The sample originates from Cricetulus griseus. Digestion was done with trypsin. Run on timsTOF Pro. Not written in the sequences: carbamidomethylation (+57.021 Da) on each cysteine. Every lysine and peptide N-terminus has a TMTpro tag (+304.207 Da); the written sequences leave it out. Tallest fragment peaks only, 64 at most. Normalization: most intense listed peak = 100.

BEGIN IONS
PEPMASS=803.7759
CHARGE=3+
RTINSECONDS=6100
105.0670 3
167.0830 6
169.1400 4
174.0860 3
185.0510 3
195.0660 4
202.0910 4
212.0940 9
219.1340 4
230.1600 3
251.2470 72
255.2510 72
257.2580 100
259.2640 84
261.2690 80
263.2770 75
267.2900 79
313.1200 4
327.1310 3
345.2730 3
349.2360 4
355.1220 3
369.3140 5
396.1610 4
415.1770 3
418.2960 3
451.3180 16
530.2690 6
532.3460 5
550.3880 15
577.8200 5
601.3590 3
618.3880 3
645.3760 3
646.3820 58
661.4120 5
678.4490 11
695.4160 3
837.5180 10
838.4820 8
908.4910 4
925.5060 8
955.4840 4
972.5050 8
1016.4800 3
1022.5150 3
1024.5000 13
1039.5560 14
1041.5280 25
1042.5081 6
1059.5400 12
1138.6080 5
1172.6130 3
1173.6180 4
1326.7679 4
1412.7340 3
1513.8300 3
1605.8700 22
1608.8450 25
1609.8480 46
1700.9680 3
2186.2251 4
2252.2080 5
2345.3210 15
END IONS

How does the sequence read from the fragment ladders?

The precursor ion at m/z 803.7759 carries charge 3+, so its neutral mass is 2408.306 Da.

y series | from C-terminus | start H2O + H+ (19.018):
y1 451.3180: +432.3002 = K(+304.21)
y2 550.3880: +99.0700 = V
y3 678.4490: +128.0610 = Q
y4 838.4820: +160.0330 = C(+57.02)
y5 925.5060: +87.0240 = S
y6 1039.5560: +114.0500 = N
y7 1138.6080: +99.0520 = V
Final y -> MH+: 1270.71 = unidentified residues

b series, reading in from the N-terminus, initial value a proton (1.007):
b2 532.3460: +531.3387 = a gap (could be A + R, or L/I + N, or Q + V, after taking off the terminal +304.21, in either order)
b3 646.3820: +114.0360 = N
b 972.5050: +326.1230 = perhaps Y + Y
b 1059.5400: +87.0350 = S
b 1172.6130: +113.0730 = L/I

From b 1172.6130, y 1138.6080 and the neutral mass: 99.10 = V

Reading, N- to C-terminus: [gap 531.3387]N[gap 326.1230]SLVVNSCQVK (unresolved stretches are given as masses). Mass does not tell L from I, so L stands for either.

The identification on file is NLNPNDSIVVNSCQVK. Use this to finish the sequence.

531.3387 = (tmtpro)-NL (calculated 531.334)
326.1230 = PND (calculated 326.123)
Its calculated mass is 2408.298 Da, and the precursor gives 2408.306.

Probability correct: 0.99
Assigned peaks:
y1 +K	451.3180
y2 +V	550.3880
y3 +Q	678.4490
y4 +C	838.4820
y5 +S	925.5060
y6 +N	1039.5560
y7 +V	1138.6080
b2 +NL	532.3460
b3 +N	646.3820
b6 +PND	972.5050
b7 +S	1059.5400
b8 +I	1172.6130
y3-NH3	661.4120
y5-NH3	908.4910
y6-NH3	1022.5150
b6-NH3	955.4840
b7-H2O	1041.5280
b7-NH3	1042.5081
a3	618.3880
internal PND	327.1310
b8 iso1	1173.6180